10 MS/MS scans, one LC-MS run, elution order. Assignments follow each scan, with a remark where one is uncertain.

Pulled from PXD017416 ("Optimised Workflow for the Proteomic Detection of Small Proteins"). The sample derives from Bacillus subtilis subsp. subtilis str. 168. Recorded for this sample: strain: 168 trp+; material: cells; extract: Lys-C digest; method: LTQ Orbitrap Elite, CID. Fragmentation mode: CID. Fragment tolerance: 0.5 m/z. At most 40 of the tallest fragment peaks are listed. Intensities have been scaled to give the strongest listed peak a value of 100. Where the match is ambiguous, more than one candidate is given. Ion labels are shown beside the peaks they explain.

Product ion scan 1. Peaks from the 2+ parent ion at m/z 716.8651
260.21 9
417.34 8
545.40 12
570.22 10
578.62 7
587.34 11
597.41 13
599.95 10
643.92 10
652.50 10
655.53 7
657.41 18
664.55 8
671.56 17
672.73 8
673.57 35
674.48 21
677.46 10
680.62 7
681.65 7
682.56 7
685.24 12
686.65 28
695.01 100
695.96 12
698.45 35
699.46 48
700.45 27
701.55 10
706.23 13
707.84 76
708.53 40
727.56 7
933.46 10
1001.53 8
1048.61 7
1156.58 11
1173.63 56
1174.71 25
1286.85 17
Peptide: none found

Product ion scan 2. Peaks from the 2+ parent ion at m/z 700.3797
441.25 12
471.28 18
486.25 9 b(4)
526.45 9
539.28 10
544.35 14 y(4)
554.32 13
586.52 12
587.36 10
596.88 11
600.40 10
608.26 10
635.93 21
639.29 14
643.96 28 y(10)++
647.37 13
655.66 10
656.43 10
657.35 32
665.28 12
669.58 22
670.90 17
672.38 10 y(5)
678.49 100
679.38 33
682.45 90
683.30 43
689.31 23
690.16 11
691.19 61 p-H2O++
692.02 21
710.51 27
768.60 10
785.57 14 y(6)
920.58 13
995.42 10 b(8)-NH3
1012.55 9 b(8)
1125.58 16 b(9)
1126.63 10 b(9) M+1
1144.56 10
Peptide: INEEELQRLQK (prob. 98%)
Precursor error: -1.3 ppm | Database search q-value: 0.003 | Protein match: Uncharacterized HTH-type transcriptional regulator YcbG (ycbG, P42239)

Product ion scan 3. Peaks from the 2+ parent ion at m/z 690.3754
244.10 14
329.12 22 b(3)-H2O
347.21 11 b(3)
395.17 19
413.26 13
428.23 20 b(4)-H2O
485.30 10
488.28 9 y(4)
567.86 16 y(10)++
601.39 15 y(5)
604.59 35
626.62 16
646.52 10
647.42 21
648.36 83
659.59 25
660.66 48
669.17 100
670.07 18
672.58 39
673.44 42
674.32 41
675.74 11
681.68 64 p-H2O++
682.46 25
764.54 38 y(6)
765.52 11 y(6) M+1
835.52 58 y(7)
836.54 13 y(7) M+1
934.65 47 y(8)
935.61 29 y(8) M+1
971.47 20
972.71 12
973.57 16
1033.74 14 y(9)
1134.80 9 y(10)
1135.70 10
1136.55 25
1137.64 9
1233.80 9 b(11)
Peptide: NMTVVAYIRNAK (prob. 99%)
Precursor error: -2.1 ppm | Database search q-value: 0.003 | Protein match: Uncharacterized protein YojF (yojF, O31858)

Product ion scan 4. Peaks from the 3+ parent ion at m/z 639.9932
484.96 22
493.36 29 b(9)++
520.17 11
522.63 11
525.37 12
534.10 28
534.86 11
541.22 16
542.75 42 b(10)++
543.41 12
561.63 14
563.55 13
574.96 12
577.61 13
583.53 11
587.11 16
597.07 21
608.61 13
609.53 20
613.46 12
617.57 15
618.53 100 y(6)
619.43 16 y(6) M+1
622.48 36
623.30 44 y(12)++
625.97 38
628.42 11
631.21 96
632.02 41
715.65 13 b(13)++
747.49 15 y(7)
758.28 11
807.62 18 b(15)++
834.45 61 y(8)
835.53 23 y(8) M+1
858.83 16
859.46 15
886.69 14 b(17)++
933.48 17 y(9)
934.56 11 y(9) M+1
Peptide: SNNSNRLAQVSEEIAGTK (prob. 99%)
Precursor error: +1.3 ppm | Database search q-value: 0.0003 | Protein match: 4-hydroxy-3-methylbut-2-enyl diphosphate reductase (ispH, P54473)

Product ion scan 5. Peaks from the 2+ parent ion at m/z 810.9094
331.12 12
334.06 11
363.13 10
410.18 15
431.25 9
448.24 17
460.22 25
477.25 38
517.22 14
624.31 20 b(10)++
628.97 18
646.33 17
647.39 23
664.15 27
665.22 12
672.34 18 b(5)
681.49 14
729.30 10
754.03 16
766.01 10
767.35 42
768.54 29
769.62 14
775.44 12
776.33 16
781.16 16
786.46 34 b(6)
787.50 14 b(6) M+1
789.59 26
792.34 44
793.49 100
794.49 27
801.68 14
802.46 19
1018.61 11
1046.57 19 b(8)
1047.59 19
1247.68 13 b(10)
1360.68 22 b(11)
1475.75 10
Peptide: RLC(+57.02)LENPYSNLNK (prob. 25%)

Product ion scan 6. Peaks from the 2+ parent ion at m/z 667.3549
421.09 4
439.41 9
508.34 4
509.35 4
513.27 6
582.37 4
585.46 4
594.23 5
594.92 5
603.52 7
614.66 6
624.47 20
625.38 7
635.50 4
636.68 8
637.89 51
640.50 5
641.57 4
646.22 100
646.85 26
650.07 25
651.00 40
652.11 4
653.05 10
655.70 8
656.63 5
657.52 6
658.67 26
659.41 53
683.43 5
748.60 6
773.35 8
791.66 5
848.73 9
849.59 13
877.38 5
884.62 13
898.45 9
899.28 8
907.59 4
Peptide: no reliable match

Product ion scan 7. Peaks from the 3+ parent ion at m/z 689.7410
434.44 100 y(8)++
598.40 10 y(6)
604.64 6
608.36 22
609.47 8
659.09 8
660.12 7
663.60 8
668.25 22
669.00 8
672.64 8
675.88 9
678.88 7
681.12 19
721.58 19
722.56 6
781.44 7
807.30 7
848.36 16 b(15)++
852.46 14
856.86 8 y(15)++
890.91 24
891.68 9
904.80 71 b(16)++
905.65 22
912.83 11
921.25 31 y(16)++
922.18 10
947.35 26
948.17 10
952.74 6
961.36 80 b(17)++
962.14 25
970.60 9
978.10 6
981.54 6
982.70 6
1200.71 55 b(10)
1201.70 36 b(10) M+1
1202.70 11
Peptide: LIEVVRNNFDLRPAGIIK (prob. 98%)
Precursor error: +0.5 ppm | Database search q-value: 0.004 | Protein match: S-adenosylmethionine synthase (metK, P54419)

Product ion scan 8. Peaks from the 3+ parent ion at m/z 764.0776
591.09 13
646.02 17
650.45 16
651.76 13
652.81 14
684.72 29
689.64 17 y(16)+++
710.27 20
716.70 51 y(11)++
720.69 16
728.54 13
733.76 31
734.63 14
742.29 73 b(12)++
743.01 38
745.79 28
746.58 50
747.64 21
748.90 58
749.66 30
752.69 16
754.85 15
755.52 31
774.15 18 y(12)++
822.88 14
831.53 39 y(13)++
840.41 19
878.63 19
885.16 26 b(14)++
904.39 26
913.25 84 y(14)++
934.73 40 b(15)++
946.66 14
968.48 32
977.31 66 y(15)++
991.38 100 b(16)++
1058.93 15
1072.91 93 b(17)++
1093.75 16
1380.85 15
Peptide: (-17.03)-QLLQYDDVLRQQREVIYK (prob. 98%)
Precursor error: -0.3 ppm | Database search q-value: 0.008 | Protein match: Protein translocase subunit SecA (secA, P28366)

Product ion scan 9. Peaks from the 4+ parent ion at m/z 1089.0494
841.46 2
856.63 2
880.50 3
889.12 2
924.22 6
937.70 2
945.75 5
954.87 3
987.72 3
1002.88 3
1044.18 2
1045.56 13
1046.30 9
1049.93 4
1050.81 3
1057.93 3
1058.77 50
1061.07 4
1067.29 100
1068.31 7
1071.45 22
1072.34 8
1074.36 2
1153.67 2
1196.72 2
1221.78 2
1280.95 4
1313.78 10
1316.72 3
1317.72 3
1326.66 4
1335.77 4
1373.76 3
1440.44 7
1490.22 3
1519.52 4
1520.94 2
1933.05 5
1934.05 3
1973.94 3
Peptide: no peptide assigned

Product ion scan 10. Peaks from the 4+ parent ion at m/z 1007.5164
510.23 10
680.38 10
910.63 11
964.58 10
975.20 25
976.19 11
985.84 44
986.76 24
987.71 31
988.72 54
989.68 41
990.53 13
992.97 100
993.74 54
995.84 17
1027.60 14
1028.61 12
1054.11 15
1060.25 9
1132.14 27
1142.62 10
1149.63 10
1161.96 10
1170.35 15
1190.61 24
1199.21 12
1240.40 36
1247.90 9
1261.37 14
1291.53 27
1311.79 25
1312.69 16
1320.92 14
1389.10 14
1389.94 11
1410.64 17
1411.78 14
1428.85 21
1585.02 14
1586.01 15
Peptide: unassigned